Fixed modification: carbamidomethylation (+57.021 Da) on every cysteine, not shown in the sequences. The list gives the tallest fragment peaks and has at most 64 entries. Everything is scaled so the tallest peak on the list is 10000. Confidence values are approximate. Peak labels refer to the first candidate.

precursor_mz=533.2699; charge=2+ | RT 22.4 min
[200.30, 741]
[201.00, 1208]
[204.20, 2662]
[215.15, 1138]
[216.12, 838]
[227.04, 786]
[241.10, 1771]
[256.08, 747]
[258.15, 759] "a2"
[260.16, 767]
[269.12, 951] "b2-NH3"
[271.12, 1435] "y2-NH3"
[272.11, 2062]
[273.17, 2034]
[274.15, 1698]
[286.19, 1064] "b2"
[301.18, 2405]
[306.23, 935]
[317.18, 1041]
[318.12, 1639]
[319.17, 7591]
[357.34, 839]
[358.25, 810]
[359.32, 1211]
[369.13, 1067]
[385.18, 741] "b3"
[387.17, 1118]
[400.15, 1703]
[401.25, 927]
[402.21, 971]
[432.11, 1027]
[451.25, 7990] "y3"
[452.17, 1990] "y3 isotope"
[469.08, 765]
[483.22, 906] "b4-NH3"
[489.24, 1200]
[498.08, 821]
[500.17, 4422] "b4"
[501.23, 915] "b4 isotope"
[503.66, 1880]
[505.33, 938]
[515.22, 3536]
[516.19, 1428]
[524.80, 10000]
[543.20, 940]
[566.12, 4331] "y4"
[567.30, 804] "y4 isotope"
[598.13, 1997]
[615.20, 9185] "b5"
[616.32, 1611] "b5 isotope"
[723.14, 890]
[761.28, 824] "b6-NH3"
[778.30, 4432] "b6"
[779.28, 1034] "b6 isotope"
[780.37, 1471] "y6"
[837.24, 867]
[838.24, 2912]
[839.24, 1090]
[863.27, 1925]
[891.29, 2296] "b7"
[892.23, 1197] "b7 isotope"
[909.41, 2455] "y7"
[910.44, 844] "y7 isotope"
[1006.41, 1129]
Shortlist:
1) REVDDYIR	very strong, 99%
PTMs: none
Molecular formula: C45H72N14O16
Monoisotopic mass: 1064.5251 Da
Explained intensity: 42%
Protein: Ribonuclease Y (rny, O31774)
Protein positions: 293-300
Species: Bacillus subtilis

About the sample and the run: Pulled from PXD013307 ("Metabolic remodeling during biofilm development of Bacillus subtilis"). Taxonomy: Bacillus subtilis subsp. subtilis NCIB 3610 = ATCC 6051 = DSM 10. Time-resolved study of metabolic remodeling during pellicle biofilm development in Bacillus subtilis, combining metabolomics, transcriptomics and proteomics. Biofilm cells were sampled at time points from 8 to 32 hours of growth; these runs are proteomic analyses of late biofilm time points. Sample conditions: strain: NCIB 3610; material: pellicle biofilm cells; time: 32 h. For digestion, trypsin was used. Fragmentation by HCD. Fragment tolerance: 0.5 m/z.